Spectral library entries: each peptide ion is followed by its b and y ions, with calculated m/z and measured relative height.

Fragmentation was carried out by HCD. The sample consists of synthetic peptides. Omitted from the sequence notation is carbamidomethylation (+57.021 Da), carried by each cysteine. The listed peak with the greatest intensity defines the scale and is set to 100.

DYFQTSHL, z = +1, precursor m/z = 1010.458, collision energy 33
269.161 [100] <y2>
279.098 [39] <b2>
356.193 [48] <y3>
426.166 [20] <b3>
457.241 [36] <y4>
554.225 [9] <b4>
585.299 [7] <y5>
655.272 [10] <b5>
732.367 [11] <y6>
742.304 [4] <b6>
879.363 [8] <b7>
895.431 [6] <y7>

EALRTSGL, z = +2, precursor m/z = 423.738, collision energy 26
132.102 [88] <y1>
189.123 [71] <y2>
201.087 [25] <b2>
276.155 [9] <y3>
323.698 [2] <y6++>
377.203 [7] <y4>
470.272 [5] <b4>
533.304 [57] <y5>
571.320 [5] <b5>
646.388 [100] <y6>
658.352 [18] <b6>
715.373 [38] <b7>
717.425 [16] <y7>

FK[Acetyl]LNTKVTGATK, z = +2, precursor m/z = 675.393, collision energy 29
147.113 [29] <y1>
248.160 [25] <y2>
318.181 [100] <b2>
376.219 [10] <y4>
431.265 [21] <b3>
477.267 [24] <y5>
516.806 [14] <y10++>
545.308 [5] <b4>
576.335 [14] <y6>
601.859 [31] <y11++>
646.356 [4] <b5>
704.430 [13] <y7>
805.478 [16] <y8>
873.519 [8] <b7>
919.521 [46] <y9>
1032.605 [81] <y10>
1102.625 [5] <b10>
1203.673 [5] <b11>

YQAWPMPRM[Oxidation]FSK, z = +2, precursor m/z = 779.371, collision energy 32
147.113 [10] <y1>
292.129 [100] <b2>
363.166 [97] <b3>
505.252 [17] <y8++>
549.246 [10] <b4>
598.291 [9] <y9++>
633.810 [6] <y10++>
781.403 [16] <y6>
912.443 [6] <y7>
1009.496 [91] <y8>
1195.575 [10] <y9>
1266.612 [15] <y10>

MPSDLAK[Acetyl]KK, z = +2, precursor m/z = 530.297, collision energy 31
147.113 [7] <y1>
229.101 [4] <b2>
275.208 [4] <y2>
316.133 [3] <b3>
416.250 [9] <y7++>
431.159 [3] <b4>
445.313 [4] <y3>
464.777 [100] <y8++>
516.350 [9] <y4>
629.434 [8] <y5>
744.461 [11] <y6>
785.386 [2] <b7>
831.493 [34] <y7>
928.546 [37] <y8>